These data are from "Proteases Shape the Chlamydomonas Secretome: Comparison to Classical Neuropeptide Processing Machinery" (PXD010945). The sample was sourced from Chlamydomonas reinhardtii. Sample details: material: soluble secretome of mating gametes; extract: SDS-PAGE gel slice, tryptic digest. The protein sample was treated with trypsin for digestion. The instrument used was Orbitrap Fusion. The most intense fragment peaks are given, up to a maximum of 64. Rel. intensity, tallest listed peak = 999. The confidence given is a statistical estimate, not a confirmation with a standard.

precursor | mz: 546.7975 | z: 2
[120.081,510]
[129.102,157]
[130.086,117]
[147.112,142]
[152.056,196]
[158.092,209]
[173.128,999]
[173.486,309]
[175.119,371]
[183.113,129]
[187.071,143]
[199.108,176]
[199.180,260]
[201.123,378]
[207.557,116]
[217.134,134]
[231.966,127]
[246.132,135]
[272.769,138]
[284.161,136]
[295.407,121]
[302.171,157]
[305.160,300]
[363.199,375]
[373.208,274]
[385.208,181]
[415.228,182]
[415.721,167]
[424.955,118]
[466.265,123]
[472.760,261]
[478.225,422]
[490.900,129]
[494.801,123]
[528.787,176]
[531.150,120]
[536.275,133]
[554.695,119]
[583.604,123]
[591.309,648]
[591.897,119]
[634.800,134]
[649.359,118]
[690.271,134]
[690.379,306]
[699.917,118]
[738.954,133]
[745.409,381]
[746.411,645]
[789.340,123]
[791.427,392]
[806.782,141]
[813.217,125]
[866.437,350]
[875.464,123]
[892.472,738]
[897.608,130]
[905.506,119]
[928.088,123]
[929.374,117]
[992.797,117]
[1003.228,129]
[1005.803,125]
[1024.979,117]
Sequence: SLTTVLDSTR
Confidence in the match: 0.99
PTMs: none
Molecular formula: C45H81N13O18
Intensity explained: 38%
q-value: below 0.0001
Order not fixed by the main ion series: S1-L2, S8-T9
Interpreted peaks: 175.119 y1; 363.199 y3; 478.225 y4; 591.309 y5; 690.379 y6; 791.427 y7; 892.472 y8; 201.123 b2; 302.171 b3; 158.092 y1-NH3; 183.113 b2-H2O; 284.161 b3-H2O; 385.208 b4-H2O; 173.128 a2